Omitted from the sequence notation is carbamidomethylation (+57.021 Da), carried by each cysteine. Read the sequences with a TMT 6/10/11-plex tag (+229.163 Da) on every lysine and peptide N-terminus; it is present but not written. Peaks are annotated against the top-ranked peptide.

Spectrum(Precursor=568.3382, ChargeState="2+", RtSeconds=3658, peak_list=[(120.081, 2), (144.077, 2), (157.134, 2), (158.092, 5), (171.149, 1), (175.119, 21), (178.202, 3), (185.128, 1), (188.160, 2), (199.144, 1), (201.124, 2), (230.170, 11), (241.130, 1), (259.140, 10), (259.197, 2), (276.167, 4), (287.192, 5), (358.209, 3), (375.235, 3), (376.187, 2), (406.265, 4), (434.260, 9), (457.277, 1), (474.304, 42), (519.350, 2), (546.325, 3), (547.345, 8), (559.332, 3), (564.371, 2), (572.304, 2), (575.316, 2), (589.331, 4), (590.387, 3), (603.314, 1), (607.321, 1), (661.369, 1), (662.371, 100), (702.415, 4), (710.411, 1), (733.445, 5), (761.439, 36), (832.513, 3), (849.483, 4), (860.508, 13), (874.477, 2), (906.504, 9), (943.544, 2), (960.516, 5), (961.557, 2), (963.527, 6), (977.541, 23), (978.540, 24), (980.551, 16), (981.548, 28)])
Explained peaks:
y(1) 175.119
y(2) 276.167
y(3) 375.235
y(4) 474.304
y(5) 589.331
y(6) 702.415
y(7) 849.483
b(1) 287.192
b(2) 434.260
b(3) 547.345
b(4) 662.371
b(5) 761.439
b(6) 860.508
b(7) 961.557
y(1)-NH3 158.092
y(2)-NH3 259.140
y(3)-NH3 358.209
y(4)-NH3 457.277
y(5)-NH3 572.304
b(7)-H2O 943.544
a(1) 259.197
a(2) 406.265
a(3) 519.350
a(5) 733.445
a(6) 832.513
p-H2O++ 559.332
internal VV-CO 171.149
internal VV 199.144
internal VT 201.124
internal FLD 376.187
imm(F) 120.081
intact tag 230.170
Top candidate: GFLDVVTR
Probability correct: 99%
Modified residues: only the fixed ones
Molecular formula: C49[13C]4H87N12[15N]O14
Intensity explained: 70%
Protein: UDP-N-acetylhexosamine pyrophosphorylase-like protein 1 (Uap1l1, Q3TW96)
Location: 339-346
Protein's organism: Mus musculus

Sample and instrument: Sample: Mus musculus. Sample conditions: run type: fraction series; material: liver; genotype: Hlcs floxed; time: 24 h fasted; tmt mix: eGFP-injected control and iCre-injected Hlcs liver knockout; fraction: 9. Protease: trypsin. Acquisition: HCD on Orbitrap Fusion Lumos.